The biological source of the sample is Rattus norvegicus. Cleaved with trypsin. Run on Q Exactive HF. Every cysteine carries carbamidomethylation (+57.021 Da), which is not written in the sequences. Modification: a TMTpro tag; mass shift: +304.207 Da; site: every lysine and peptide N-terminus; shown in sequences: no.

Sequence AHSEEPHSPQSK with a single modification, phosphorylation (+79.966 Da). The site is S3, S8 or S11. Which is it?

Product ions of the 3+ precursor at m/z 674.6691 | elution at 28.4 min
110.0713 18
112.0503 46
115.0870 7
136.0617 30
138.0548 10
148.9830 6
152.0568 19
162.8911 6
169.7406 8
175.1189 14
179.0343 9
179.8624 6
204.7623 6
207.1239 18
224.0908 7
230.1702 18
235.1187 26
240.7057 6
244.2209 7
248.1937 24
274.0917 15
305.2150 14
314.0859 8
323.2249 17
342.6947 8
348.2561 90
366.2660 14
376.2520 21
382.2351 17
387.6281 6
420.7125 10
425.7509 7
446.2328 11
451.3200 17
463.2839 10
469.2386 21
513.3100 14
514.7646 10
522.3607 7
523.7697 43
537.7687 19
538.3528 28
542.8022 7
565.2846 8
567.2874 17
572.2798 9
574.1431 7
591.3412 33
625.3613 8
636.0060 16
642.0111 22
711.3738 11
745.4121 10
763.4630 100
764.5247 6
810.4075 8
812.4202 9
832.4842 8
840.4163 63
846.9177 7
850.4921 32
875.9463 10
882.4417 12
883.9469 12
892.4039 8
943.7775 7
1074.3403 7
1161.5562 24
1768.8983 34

The modification resides on S3; written in full, AHS[Phospho]EEPHSPQSK. For y5^2+ at 425.7509, y7^2+ at 542.8022 and y5 at 850.4921, S3 gives a match and placement on S8 gives none. Evidence: y2 at 538.3528, y4 at 763.4630 and y5 at 850.4921. Fits S3. Does not fit S11.

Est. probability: 0.99
Peak assignments:
110.07,Imm-H
207.12,int. PH-CO
235.12,int. PH
305.22,cleaved tag
348.26,a1
376.25,b1
382.24,y4^2+
420.71,b5-H3PO4^2+
425.75,y5^2+
451.32,y1
469.24,b6-H3PO4^2+
513.31,b2
537.77,b7-H3PO4^2+
538.35,y2
542.80,y7^2+
642.01,precursor-H3PO4^3+
711.37,b4-H3PO4
763.46,y4
832.48,y5-H2O
840.42,b5-H3PO4
850.49,y5
1161.56,b8-H3PO4